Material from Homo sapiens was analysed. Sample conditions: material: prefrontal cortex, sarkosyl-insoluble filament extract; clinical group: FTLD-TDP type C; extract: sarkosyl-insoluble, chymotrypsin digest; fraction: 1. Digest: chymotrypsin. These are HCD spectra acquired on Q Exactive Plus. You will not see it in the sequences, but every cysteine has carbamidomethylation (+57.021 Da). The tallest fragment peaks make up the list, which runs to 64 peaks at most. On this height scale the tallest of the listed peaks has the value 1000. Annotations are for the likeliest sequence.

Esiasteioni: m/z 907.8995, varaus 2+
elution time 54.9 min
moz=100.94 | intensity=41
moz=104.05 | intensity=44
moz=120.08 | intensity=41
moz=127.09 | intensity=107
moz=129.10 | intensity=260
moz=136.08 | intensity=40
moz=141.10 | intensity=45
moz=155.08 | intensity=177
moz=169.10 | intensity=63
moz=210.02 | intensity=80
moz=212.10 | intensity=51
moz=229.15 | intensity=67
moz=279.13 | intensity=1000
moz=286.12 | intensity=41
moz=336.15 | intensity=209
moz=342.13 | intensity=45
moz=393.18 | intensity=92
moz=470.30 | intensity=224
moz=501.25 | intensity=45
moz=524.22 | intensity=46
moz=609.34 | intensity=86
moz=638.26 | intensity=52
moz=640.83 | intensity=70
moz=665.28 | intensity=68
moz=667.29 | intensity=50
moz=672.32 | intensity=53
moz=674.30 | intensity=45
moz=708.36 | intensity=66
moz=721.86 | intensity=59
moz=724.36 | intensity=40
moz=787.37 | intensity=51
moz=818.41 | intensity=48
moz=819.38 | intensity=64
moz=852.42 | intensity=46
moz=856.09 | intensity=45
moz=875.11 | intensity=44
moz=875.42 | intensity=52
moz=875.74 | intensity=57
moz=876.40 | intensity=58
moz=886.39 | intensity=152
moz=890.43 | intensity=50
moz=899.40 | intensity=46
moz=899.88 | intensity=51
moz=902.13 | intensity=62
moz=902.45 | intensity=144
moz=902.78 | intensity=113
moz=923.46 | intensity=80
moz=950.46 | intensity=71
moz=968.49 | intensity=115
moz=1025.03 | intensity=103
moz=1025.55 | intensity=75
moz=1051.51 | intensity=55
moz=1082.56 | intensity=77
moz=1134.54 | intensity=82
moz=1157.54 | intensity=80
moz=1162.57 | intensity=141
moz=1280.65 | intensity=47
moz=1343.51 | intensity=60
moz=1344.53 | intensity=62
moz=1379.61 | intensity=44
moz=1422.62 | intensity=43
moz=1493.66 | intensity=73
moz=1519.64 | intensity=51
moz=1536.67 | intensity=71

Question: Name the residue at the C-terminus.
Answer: Y = tyrosine.

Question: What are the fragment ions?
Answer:
- 279.13: y2 +PY
- 336.15: y3 +G
- 393.18: y4 +G
- 524.22: y5 +M
- 638.26: y6 +N
- 155.08: b2 +GP
- 286.12: b3 +M
- 501.25: b5 +KS
- 672.32: b7 +GN
- 819.38: b8 +F
- 876.40: b9 +G
- 1422.62: b14
- 1536.67: b16 +GG
- 1519.64: b16-NH3
- 127.09: a2
- 899.40: parent-NH3++
- 212.10: int. GGP
- 104.05: Imm-M
- 120.08: Imm-F
- 136.08: Imm-Y

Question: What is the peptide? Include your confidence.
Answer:
1. GPMKSGNFGGSR[+0.9840]NMGGPY 90%

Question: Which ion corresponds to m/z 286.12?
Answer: m/z 286.12 is identified as b3, representing the first 3 residues (GPM), charge 1+.

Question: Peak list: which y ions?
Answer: y2, y3, y4, y5 and y6.

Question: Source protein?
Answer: Heterogeneous nuclear ribonucleoproteins A2/B1 (HNRNPA2B1, P22626), residues 314 to 331.